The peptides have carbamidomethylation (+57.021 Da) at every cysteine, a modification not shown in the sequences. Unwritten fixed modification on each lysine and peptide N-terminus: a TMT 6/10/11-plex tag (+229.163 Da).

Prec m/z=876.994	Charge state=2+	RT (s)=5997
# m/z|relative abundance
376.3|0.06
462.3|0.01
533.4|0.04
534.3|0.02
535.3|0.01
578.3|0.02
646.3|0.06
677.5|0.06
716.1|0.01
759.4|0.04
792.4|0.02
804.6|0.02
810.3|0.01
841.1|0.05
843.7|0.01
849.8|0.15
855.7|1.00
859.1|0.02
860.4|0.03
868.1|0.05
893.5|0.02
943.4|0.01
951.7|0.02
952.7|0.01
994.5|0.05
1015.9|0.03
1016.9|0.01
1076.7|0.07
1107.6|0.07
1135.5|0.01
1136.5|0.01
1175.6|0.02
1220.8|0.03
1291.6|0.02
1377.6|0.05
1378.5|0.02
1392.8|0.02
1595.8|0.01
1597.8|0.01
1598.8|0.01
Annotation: [(376.3, "y1"), (578.3, "y3"), (677.5, "y4"), (792.4, "y5"), (893.5, "y6"), (994.5, "y7"), (1107.6, "y8"), (1220.8, "y9"), (533.4, "b3"), (646.3, "b4"), (759.4, "b5"), (860.4, "b6"), (1076.7, "b8"), (1175.6, "b9"), (1377.6, "b11"), (868.1, "precursor-H2O 2+"), (1378.5, "b11 isotope")]
Call: MTAILTTDVSDK
Est. probability: 0.99
Modified residues: only the fixed ones; Chemical formula: C70[13C]8H135N15[15N]2O25S; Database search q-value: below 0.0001; Protein match: Ankyrin-2 (Ank2, Q8C8R3); Position in protein: 1484-1495; Observed mass: 1751.973 Da; Order not shown by the fragments: M1-A3, S10-D11

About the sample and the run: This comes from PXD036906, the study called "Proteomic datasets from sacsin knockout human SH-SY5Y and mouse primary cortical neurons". Sample source (organism): Mus musculus. The proteins underwent trypsin digestion. The method of fragmentation was CID. Fragment m/z values are accurate only to about 0.5.